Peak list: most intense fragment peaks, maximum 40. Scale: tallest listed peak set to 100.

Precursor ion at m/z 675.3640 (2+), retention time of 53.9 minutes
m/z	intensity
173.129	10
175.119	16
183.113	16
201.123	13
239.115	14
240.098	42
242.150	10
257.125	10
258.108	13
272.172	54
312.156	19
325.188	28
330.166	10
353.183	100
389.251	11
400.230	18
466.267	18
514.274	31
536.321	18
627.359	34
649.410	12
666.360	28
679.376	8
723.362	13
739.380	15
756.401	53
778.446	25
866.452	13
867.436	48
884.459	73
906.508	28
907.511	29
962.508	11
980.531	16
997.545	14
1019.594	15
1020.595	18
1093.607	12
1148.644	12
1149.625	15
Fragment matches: 175.119 (y1 +R), 272.172 (y2 +P), 400.230 (y3 +Q), 514.274 (y4 +N), 627.359 (y5 +L), 756.401 (y6 +E), 884.459 (y7 +Q), 997.545 (y8 +L), 240.098 (b2 +[Gln->pyro-Glu]-QQ), 353.183 (b3 +L), 466.267 (b4 +L), 723.362 (b6 +QE), 739.380 (y6-NH3), 866.452 (y7-H2O), 867.436 (y7-NH3), 1093.607 (y9-NH3), 325.188 (a3), 666.360 (p-H2O^2), 242.150 (internal-QL), 258.108 (internal-QE)
Proposed peptide: [Gln->pyro-Glu]-QQLLQELNQPR
Reliability: 99%
Not ruled out: none
Formula: C58H96N18O19
Mass error: +2.6 ppm
Explained intensity: 67%
Bonds covered: 9 of 10
Source protein: Plasma serine protease inhibitor (SERPINA5, P05154)
Neutral mass: 1348.713 Da

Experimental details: The sample is from Homo sapiens. Fragmented by HCD.